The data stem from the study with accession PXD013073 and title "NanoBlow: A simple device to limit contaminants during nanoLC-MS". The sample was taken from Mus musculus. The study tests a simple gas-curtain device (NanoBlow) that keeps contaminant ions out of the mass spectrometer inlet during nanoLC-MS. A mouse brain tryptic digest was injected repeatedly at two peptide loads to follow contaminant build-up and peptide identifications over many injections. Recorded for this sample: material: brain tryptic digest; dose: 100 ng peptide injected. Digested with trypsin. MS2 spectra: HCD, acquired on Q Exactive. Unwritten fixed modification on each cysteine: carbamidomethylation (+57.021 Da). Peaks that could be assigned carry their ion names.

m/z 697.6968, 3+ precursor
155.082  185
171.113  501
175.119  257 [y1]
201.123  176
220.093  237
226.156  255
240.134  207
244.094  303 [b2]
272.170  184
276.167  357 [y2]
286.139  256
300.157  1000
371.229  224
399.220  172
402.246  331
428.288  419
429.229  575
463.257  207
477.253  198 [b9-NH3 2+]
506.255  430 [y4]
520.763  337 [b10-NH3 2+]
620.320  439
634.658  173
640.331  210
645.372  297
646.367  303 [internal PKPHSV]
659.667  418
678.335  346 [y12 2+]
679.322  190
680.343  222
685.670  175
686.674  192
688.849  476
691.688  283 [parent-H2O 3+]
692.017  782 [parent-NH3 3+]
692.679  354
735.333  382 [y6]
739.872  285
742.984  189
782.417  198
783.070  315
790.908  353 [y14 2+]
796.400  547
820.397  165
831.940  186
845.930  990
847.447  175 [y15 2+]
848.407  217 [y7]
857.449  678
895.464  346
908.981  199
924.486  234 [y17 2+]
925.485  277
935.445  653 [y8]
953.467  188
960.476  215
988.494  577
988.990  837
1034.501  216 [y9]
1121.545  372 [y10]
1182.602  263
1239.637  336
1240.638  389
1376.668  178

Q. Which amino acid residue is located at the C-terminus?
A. R, that is, arginine.

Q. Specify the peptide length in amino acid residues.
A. 19 residues long.

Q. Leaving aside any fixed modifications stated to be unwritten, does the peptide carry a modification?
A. None.

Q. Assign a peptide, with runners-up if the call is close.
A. QDGPLPKPHSVSLNDTETR [secure, 99%]

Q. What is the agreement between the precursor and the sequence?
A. The deviation from the calculated m/z of 697.6870 is +14.0 ppm.

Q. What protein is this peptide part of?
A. Vesicle-associated membrane protein-associated protein A (Vapa, Q9WV55), residues 155 to 173.